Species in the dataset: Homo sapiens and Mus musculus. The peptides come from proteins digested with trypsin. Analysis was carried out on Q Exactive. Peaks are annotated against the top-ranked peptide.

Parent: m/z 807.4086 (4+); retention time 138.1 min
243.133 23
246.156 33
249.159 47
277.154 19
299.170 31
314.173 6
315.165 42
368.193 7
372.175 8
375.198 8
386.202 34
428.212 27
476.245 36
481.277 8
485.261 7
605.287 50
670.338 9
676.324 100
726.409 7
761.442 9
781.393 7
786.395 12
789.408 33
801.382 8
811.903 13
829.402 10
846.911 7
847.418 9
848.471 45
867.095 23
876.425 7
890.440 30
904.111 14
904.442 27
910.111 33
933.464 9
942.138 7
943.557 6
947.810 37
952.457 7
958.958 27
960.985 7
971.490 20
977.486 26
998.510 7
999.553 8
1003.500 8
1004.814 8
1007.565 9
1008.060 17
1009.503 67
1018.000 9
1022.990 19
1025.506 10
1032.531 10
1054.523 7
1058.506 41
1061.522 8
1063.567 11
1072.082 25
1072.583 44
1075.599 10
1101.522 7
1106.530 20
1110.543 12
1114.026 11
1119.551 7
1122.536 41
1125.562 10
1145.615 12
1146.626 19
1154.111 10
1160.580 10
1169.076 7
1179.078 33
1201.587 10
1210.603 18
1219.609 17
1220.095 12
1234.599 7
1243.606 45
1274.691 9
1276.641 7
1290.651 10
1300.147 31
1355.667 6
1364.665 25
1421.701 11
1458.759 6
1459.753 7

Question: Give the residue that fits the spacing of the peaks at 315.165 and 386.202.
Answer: The step is 71.037; alanine (A) has residue mass 71.037 and matches it.

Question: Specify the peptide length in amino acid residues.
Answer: Number of residues: 29.

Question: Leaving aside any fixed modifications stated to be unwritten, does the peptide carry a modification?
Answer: Modifications to report: none.

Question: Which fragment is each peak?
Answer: {"246.16": "y2", "375.20": "y3", "476.25": "y4", "605.29": "y5", "676.32": "y6", "789.41": "y7", "977.49": "y9", "1106.53": "y10", "1219.61": "y11", "1290.65": "y12", "781.39": "y14++", "846.91": "y15++", "958.96": "y17++", "1022.99": "y18++", "1058.51": "y19++", "1122.54": "y20++", "1179.08": "y21++", "1243.61": "y22++", "829.40": "y22+++", "1300.15": "y23++", "867.10": "y23+++", "1364.67": "y24++", "910.11": "y24+++", "947.81": "y25+++", "971.49": "y26+++", "1009.50": "y27+++", "315.17": "b3", "386.20": "b4", "1125.56": "b20++", "1169.08": "b21++", "1114.03": "y20-NH3++", "1234.60": "y22-H2O++", "1355.67": "y24-H2O++", "368.19": "b4-H2O", "481.28": "b5-H2O", "1210.60": "b22-H2O++", "243.13": "internal LE", "299.17": "internal NAL", "314.17": "internal ALE", "372.18": "internal EIE", "428.21": "internal NALE", "485.26": "internal LEIE", "847.42": "y15++ M+1"}

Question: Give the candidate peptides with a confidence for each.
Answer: TVNALEIELQAQHSMRDALESTLAETEAR
Conf.: confident, 99%
Other candidates: n/a

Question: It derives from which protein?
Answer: Keratin, type I cuticular Ha5 (KRT35, Q92764, Homo sapiens), residues 319 to 347.

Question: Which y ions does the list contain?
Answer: y2, y3, y4, y5, y6, y7, y9, y10, y11, y12, y14, y15, y17, y18, y19, y20, y21, y22, y23, y24, y25, y26 and y27.